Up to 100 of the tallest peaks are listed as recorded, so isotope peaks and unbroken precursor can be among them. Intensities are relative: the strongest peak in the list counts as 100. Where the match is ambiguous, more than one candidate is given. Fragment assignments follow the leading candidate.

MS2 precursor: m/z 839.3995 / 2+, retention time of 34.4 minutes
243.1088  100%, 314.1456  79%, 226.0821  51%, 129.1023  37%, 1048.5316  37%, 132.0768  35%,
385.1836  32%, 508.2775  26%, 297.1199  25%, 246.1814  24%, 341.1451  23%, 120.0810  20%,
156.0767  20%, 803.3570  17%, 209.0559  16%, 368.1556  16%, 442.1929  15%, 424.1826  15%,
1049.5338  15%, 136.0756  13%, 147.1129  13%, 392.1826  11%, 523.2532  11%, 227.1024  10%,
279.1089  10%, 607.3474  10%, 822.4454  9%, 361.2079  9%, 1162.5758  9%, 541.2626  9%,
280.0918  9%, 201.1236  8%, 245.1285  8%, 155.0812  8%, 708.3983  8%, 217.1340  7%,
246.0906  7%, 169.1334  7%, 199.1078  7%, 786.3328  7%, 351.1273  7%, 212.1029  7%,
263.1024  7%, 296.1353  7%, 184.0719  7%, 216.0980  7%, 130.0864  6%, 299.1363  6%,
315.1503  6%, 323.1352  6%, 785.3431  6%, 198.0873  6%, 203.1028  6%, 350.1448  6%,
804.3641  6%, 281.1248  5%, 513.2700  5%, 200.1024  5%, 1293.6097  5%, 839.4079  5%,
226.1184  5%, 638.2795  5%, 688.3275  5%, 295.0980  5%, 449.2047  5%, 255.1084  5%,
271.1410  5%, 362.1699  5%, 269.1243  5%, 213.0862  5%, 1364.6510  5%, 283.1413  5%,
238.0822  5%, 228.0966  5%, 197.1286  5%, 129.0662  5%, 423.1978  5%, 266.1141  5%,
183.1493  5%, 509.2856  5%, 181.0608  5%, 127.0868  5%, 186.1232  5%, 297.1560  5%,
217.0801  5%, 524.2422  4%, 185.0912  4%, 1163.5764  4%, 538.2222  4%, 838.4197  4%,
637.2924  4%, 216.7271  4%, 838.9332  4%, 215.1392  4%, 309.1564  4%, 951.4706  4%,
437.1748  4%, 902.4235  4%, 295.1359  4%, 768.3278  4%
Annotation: 147.1129: y1 | 246.1814: y2 | 361.2079: y3 | 508.2775: y4 | 607.3474: y5 | 708.3983: y6 | 951.4706: y8 | 1048.5316: y9 | 1162.5758: y10 | 1293.6097: y11 | 1364.6510: y12 | 243.1088: b2 | 314.1456: b3 | 385.1836: b4 | 129.1023: y1-H2O | 130.0864: y1-NH3 | 226.0821: b2-NH3 | 296.1353: b3-H2O | 297.1199: b3-NH3 | 368.1556: b4-NH3 | 198.0873: internal NT-H2O | 199.1078: internal PE-CO | 200.1024: internal QA | 201.1236: internal TV | 212.1029: internal NP | 216.0980: internal NT | 227.1024: internal PE | 246.0906: internal MN | 263.1024: internal FD | 271.1410: internal QAA | 323.1352: internal NPE-H2O | 341.1451: internal NPE | 362.1699: internal VFD | 442.1929: internal PENT | 541.2626: internal PENTV | 688.3275: internal PENTVF | 120.0810: imm F | 315.1503: b3 13C | 509.2856: y4 13C | 1049.5338: y9 13C | 1163.5764: y10 13C
First choice: NQAAMNPENTVFDVK
Posterior probability: 0.99
PTMs: none; Elemental formula: C71H112N20O25S; Calculated monoisotopic mass: 1676.7828 Da; Explained intensity: 62%; Neutral mass: 1676.784 Da; Stretches of unproven order: N1-Q2, E8-N9

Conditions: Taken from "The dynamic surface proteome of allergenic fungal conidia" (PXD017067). Sample details: organism: Alternaria alternata; material: resting conidia. Protein cleavage by trypsin. The mass spectrometer used for acquisition was Q Exactive.